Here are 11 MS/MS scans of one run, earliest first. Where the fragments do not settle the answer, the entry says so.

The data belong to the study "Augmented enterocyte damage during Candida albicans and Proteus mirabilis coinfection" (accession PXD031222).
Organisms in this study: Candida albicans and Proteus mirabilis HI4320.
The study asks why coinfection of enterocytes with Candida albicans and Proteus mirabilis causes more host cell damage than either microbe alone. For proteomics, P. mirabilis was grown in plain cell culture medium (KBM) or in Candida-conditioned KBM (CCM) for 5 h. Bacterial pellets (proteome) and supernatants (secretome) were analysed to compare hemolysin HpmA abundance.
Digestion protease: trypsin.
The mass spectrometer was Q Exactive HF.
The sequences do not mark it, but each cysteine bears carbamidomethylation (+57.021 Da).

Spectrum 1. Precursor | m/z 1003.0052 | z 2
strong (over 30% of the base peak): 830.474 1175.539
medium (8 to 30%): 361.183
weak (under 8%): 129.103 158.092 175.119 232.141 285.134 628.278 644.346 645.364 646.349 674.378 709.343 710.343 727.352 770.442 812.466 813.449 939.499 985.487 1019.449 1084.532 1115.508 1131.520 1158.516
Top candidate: KLIDEAIEWARSQ[Deamidated]SDSR 45%; or KLIDEAIEWARSQSDSR as its M+1 isotope 15%
Measured neutral mass: 2003.996 Da
Peaks accounted for, taking the likeliest candidate:
y1-NH3	158.092
y1	175.119

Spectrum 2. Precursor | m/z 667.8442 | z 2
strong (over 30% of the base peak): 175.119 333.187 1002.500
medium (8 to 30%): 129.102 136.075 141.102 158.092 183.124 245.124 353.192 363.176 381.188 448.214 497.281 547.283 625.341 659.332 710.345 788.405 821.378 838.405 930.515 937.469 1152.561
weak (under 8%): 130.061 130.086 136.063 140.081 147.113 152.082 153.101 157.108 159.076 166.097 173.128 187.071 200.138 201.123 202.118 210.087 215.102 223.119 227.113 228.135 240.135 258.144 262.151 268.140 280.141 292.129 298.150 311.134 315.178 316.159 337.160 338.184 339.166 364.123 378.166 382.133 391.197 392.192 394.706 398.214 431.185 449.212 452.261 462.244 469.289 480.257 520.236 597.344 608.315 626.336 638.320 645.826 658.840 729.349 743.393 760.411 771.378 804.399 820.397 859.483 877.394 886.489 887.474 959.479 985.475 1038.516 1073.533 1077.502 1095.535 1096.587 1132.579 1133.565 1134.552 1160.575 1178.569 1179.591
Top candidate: [Delta:H(2)C(2)]-RGGTVQYVDASR 85%
Calculated mass: 1333.6739 Da
Backbone bonds with an ion: 11 of 11
Measured neutral mass: 1333.674 Da
Peaks accounted for:
immonium Y	136.075
y1-H2O	157.108
y1-NH3	158.092
internal GT	159.076
internal TV-CO	173.128
y1	175.119
b1	183.124
internal DA	187.071
internal VQ-CO	200.138
internal TV	201.123
internal VD	215.102
b2-NH3	223.119
internal VQ	228.135
internal GTV-H2O	240.135
y2-NH3	245.124
internal GTV	258.144
y2	262.151
b3-NH3	280.141
internal QY	292.129
y3-H2O	315.178
y3-NH3	316.159
y3	333.187
internal YVD	378.166
b4-NH3	381.188
internal VQY	391.197
b7 2+	394.706
b4	398.214
y4-NH3	431.185
y4	448.214
a5	469.289
b5-NH3	480.257
b5	497.281
y5	547.283
a6	597.344
b6-NH3	608.315
b6	625.341
parent-H2O 2+	658.840
parent-NH3 2+	659.332
y6	710.345
a7	760.411
b7-NH3	771.378
b7	788.405
y7-H2O	820.397
y7-NH3	821.378
y7	838.405
a8	859.483
b8	887.474
y8	937.469
b9-NH3	985.475
b9	1002.500
y9	1038.516
b10	1073.533
y10	1095.535
a11	1132.579
y11-H2O	1134.552
y11	1152.561
b11	1160.575

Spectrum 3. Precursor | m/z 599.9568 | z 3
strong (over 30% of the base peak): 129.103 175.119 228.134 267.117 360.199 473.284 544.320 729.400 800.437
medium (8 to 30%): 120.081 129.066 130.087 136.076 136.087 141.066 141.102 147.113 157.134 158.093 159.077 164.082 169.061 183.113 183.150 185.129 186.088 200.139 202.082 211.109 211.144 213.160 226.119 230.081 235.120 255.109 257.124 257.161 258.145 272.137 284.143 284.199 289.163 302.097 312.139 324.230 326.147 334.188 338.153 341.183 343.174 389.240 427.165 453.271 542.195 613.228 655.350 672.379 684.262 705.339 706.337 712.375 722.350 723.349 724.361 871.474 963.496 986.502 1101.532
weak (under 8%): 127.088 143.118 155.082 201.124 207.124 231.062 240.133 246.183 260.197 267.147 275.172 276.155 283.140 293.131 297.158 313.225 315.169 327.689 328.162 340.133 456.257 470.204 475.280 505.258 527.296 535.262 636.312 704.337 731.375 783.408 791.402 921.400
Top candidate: no peptide assigned
Measured neutral mass: 1796.849 Da

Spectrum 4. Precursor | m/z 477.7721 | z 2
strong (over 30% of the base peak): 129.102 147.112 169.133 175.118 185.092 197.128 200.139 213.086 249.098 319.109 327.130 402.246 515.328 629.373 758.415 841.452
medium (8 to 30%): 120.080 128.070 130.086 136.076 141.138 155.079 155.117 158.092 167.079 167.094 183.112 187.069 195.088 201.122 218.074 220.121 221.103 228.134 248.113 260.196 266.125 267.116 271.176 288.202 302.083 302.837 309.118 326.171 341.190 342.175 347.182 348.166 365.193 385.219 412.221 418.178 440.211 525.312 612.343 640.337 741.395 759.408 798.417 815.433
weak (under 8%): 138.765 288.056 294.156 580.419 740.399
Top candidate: [Delta:H(2)C(2)]-IGENINIR 85%
Calculated mass: 953.5294 Da
Backbone bonds with an ion: 7 of 7
Measured neutral mass: 953.530 Da
Peaks accounted for:
y1-NH3	158.092
a2	169.133
y1	175.118
b2	197.128
internal NI-CO	200.139
internal NI	228.134
y2-NH3	271.176
y2	288.202
b3	326.171
internal NIN	342.175
y3-NH3	385.219
y3	402.246
a4	412.221
b4	440.211
y4	515.328
y5-NH3	612.343
y5	629.373
y6-H2O	740.399
y6-NH3	741.395
y6	758.415
y7-NH3	798.417
y7	815.433

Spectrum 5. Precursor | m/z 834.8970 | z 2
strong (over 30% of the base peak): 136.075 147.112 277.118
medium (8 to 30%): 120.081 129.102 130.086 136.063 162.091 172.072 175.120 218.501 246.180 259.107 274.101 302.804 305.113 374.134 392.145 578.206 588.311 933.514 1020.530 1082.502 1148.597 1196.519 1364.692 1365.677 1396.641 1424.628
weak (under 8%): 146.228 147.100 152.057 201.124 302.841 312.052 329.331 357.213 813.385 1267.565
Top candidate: [Delta:H(2)C(2)]-DYSEGASGLFRPTDK 85%
Calculated mass: 1667.7791 Da
Backbone bonds with an ion: 7 of 14
Measured neutral mass: 1667.779 Da
Peaks accounted for:
immonium F	120.081
y1-H2O	129.102
y1-NH3	130.086
immonium Y	136.075
y1	147.112
internal SEG	274.101
a2	277.118
b2	305.113
b3-H2O	374.134
b3	392.145
b5	578.206
y8	933.514
y9	1020.530
y11	1148.597
y13	1364.692

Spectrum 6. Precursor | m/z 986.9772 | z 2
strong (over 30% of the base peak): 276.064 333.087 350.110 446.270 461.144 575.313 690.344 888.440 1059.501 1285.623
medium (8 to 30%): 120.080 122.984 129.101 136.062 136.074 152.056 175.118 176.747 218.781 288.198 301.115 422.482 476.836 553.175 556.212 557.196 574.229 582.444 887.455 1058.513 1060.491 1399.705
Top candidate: CDGQIINIGNPTN[Deamidated]EASIR 95%
Elemental formula: C80H133N25O31S
Calculated mass: 1971.9320 Da
Backbone bonds with an ion: 11 of 17
Measured neutral mass: 1971.940 Da
Peaks accounted for:
y1	175.118
b2	276.064
y2	288.198
internal DGQ	301.115
b3	333.087
y4	446.270
b4	461.144
b5-H2O	556.212
b5-NH3	557.196
b5	574.229
y5	575.313
y6	690.344
y8	888.440
y10	1059.501
y13	1399.705

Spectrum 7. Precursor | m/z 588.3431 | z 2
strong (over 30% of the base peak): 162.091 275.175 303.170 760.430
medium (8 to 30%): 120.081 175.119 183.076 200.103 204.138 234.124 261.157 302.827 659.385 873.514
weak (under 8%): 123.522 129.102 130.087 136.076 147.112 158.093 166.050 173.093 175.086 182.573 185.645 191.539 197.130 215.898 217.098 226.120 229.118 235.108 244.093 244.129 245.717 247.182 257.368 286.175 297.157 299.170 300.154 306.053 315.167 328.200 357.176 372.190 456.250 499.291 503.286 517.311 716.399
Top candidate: [Delta:H(2)C(2)]-LYLTAAATAVR 85%
Calculated mass: 1174.6710 Da
Backbone bonds with an ion: 3 of 10
Measured neutral mass: 1174.672 Da
Peaks accounted for:
immonium Y	136.076
y1-NH3	158.093
internal TA	173.093
y1	175.119
internal TAA-H2O	226.120
internal TAA	244.129
a2	275.175
internal LTA	286.175
b2	303.170
internal TAAA	315.167
y3-NH3	328.200
b4-H2O	499.291
y8	760.430
y9	873.514

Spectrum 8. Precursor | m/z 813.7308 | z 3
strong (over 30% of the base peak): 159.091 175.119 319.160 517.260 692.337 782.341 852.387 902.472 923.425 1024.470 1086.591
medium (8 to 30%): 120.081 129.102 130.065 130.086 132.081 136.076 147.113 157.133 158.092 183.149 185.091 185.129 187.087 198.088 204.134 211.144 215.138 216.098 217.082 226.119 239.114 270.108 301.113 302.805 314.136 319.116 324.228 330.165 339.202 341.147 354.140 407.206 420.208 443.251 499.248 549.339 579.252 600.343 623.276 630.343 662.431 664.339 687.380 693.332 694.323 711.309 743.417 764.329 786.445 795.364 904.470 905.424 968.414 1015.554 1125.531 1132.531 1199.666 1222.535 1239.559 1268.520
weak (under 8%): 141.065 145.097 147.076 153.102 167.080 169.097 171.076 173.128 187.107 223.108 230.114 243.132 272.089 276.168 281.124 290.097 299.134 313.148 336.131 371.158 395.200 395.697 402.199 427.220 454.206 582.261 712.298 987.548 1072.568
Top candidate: THSQQEAWQGDVSEILLPTN[Deamidated]GK 98%
Elemental formula: C105H163N29O38
Calculated mass: 2438.1714 Da
Backbone bonds with an ion: 14 of 21
Measured neutral mass: 2438.171 Da
Peaks accounted for:
y1-H2O	129.102
y1-NH3	130.086
y1	147.113
immonium W	159.091
y2-NH3	187.107
y2	204.134
b2	239.114
internal QGD	301.113
internal PTN[Deamidated]	314.136
y3	319.160
internal LLP	324.228
internal SEI	330.165
internal PTN[Deamidated]G	371.158
y4-H2O	402.199
y4	420.208
internal LPTN[Deamidated]	427.220
internal SEIL	443.251
b4	454.206
y5-H2O	499.248
y5	517.260
b5	582.261
y6	630.343
b6	711.309
y7	743.417
b7-H2O	764.329
b7	782.341
b16 2+	905.424
b8	968.414
b11	1268.520

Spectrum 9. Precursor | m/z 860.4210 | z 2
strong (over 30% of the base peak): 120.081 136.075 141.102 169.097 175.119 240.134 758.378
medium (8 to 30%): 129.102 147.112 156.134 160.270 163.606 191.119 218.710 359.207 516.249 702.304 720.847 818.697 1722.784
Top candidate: [Delta:H(2)C(2)]-AAAFEGEFIPGSNIDR 40%
Measured neutral mass: 1718.827 Da
Peaks accounted for:
immonium F	120.081
a2	141.102
b2	169.097
y1	175.119
b3	240.134
b5	516.249
b7	702.304
y7	758.378

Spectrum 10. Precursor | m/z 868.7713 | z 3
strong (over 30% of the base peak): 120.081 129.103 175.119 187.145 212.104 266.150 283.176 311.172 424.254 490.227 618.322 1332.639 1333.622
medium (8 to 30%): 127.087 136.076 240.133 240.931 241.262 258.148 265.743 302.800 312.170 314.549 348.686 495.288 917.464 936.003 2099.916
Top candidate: [Delta:H(2)C(2)]-QGVLAEFGVTMIGATADAIDKAEDR 40%
Measured neutral mass: 2603.292 Da
Peaks accounted for:
immonium F	120.081
a1	127.087
y1	175.119
b2	212.104
a3	283.176
b3	311.172
b4	424.254
y4	490.227
b5	495.288
y5	618.322
y8	917.464
y13	1332.639

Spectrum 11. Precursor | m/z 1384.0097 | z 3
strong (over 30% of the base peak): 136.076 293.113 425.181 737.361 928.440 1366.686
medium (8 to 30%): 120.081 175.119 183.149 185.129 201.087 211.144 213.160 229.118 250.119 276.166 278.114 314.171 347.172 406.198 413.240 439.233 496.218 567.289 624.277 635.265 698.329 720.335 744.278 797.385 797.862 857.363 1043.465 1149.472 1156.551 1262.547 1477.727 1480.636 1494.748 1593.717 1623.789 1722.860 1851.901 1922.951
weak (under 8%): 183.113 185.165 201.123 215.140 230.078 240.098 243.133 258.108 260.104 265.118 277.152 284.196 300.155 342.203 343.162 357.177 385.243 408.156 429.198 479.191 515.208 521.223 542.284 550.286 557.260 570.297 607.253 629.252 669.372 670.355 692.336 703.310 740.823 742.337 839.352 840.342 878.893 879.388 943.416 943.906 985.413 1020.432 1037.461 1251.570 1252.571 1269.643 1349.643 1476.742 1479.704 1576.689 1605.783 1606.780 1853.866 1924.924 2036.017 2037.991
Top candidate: NYFAQLNGQDVNDLYELVLAEVEQP[Oxidation]LLDMVMQYTR as its M+2 isotope 45%; or NYFAQLN[Deamidated]GQDVNDLYELVLAEVEQPLLDM[Oxidation]VMQYTR as its M+1 isotope 40%
Measured neutral mass: 4149.007 Da (M+2 peak)
Peaks accounted for, taking the likeliest candidate:
immonium F	120.081
immonium Y	136.076
y1	175.119
a2	250.119
b2-H2O	260.104
y2	276.166
b2	278.114
internal VLA	284.196
internal AEV	300.155
internal LAE	314.171
internal ELV	342.203
internal QDV	343.162
internal FAQ	347.172
internal VEQ	357.177
internal LYE	406.198
b3-NH3	408.156
internal VLAE	413.240
b3	425.181
internal AEVE	429.198
y3	439.233
b4-NH3	479.191
b4	496.218
internal DLYE	521.223
y4	567.289
b5-NH3	607.253
b5	624.277
y5	698.329
b6-NH3	720.335
b6	737.361
y7	928.440
y8	1043.465
y9	1156.551
y10	1269.643